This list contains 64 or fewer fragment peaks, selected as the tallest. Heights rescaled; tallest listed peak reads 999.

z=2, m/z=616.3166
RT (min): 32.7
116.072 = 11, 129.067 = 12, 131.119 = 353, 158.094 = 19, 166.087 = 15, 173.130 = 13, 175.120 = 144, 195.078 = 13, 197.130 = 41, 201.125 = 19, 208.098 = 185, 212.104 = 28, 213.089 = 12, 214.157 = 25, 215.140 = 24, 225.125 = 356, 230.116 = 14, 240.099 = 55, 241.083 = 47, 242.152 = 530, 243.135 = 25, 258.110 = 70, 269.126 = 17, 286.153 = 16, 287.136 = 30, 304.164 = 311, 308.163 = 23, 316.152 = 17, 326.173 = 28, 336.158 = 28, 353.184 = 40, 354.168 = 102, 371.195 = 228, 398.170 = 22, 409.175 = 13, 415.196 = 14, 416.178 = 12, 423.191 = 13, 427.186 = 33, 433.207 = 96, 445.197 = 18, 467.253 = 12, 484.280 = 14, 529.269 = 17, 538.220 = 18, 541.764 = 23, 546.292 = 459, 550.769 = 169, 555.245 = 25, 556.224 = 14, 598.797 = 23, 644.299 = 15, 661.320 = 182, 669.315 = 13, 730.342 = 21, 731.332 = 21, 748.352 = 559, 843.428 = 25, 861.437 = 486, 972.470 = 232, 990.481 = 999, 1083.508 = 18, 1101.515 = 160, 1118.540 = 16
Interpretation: LQELSDLEER
Confidence: firm
Modified residues: none
Molecular formula: C51H86N14O21
Monoisotopic mass: 1230.6092 Da
Precursor mass error: +7.7 ppm
Taxon: Homo sapiens
Neutral mass: 1230.619 Da
Marked peaks:
116.072 = 11 n/a, 129.067 = 12 n/a, 131.119 = 353 n/a, 158.094 = 19 y1-17, 166.087 = 15 n/a, 173.130 = 13 internal LS-28, 175.120 = 144 y1, 195.078 = 13 n/a, 197.130 = 41 n/a, 201.125 = 19 internal LS, 208.098 = 185 n/a, 212.104 = 28 n/a, 213.089 = 12 n/a, 214.157 = 25 a2, 215.140 = 24 internal EL-28, 225.125 = 356 b2-17, 230.116 = 14 internal QE-28, 240.099 = 55 internal QE-18, 241.083 = 47 n/a, 242.152 = 530 b2, 243.135 = 25 internal EL, 258.110 = 70 internal QE, 269.126 = 17 n/a, 286.153 = 16 y2-18, 287.136 = 30 y2-17, 304.164 = 311 y2, 308.163 = 23 n/a, 316.152 = 17 internal LSD, 326.173 = 28 n/a, 336.158 = 28 n/a, 353.184 = 40 b3-18, 354.168 = 102 b3-17, 371.195 = 228 b3, 398.170 = 22 n/a, 409.175 = 13 n/a, 415.196 = 14 y3-18, 416.178 = 12 y3-17, 423.191 = 13 n/a, 427.186 = 33 n/a, 433.207 = 96 y3, 445.197 = 18 internal ELSD, 467.253 = 12 b4-17, 484.280 = 14 b4, 529.269 = 17 y4-17, 538.220 = 18 n/a, 541.764 = 23 n/a, 546.292 = 459 y4, 550.769 = 169 y9-18^2+, 555.245 = 25 n/a, 556.224 = 14 n/a, 598.797 = 23 n/a, 644.299 = 15 y5-17, 661.320 = 182 y5, 669.315 = 13 b6-17, 730.342 = 21 y6-18, 731.332 = 21 y6-17, 748.352 = 559 y6, 843.428 = 25 y7-18, 861.437 = 486 y7, 972.470 = 232 y8-18, 990.481 = 999 y8, 1083.508 = 18 n/a, 1101.515 = 160 y9-17, 1118.540 = 16 y9

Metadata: The analysed material came from Homo sapiens. enzyme=trypsin. Tandem mass spectra were obtained by HCD.